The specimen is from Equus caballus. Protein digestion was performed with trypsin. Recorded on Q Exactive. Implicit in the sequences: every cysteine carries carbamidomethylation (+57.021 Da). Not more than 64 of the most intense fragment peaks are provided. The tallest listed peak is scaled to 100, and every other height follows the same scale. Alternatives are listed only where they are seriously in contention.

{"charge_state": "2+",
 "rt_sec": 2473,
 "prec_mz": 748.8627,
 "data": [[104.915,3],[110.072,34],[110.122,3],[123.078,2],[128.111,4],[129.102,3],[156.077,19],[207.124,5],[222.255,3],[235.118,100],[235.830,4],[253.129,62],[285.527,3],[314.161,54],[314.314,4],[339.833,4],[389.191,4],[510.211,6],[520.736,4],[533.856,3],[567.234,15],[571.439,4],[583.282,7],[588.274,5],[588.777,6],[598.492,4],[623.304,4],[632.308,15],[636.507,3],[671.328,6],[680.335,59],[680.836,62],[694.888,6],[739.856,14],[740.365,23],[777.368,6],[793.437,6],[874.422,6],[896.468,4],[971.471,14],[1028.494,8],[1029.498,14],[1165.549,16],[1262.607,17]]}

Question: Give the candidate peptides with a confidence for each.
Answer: HPPHGPPPLGPCPH
Confidence: confident
Not ruled out: none

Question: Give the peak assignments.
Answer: 110.072 [immonium H]; 156.077 [y1]; 207.124 [a2]; 235.118 [b2]; 253.129 [y2]; 314.161 [b3-H2O]; 389.191 [y7^2]; 510.211 [y4]; 567.234 [y5]; 583.282 [y11^2]; 623.304 [b6]; 671.328 [b13^2]; 680.335 [y13^2]; 680.836 [y13^2 iso1]; 739.856 [p-H2O^2]; 740.365 [p-H2O^2 iso1]; 777.368 [y7]; 874.422 [y8]; 971.471 [y9]; 1028.494 [y10]; 1165.549 [y11]; 1262.607 [y12]

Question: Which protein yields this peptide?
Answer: Histidine-rich glycoprotein (hrg, A0A915VF08), residues 295 to 308.

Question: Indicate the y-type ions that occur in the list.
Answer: y1, y2, y4, y5, y7, y8, y9, y10, y11, y12 and y13.

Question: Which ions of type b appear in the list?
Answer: b2, b6 and b13.

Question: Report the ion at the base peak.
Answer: The peak at m/z 235.118 comes from b2, that is, the first 2 residues (HP), charge 1+.